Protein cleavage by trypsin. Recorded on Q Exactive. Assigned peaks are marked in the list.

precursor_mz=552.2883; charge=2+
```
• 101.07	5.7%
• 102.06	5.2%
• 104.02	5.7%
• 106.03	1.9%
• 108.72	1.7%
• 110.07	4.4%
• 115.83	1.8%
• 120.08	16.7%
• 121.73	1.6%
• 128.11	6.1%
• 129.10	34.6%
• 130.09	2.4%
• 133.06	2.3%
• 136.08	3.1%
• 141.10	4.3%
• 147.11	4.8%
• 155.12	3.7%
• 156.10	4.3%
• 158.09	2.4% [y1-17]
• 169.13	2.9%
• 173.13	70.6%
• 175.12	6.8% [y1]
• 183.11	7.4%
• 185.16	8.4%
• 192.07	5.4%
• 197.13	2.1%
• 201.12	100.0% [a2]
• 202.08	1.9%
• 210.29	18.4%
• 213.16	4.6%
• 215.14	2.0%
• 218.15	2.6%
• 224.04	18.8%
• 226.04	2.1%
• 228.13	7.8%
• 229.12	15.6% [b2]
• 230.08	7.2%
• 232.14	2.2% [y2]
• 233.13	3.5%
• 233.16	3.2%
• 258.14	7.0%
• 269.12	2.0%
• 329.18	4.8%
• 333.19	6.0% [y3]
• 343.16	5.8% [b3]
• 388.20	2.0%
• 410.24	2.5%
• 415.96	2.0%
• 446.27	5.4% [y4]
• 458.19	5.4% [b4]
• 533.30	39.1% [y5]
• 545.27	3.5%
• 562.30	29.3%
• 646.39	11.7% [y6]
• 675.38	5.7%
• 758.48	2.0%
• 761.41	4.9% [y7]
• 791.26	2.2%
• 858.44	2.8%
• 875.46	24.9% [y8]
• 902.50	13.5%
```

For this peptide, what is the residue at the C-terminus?
Arginine, i.e. R.

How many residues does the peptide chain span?
Its length is 10 residues.

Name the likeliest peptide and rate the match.
DINDISITGR
Assignment confidence: 0.99
Other possibilities: none

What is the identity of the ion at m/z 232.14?
The peak at m/z 232.14 comes from y2, that is, the last 2 residues (GR), charge 1+.

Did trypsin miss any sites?
It has none.

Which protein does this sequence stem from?
DNA gyrase subunit A (gyrA, P05653), residues 775 to 784.

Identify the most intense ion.
Peak m/z 201.12 -> a2: the first 2 residues (DI), charge 1+, minus CO.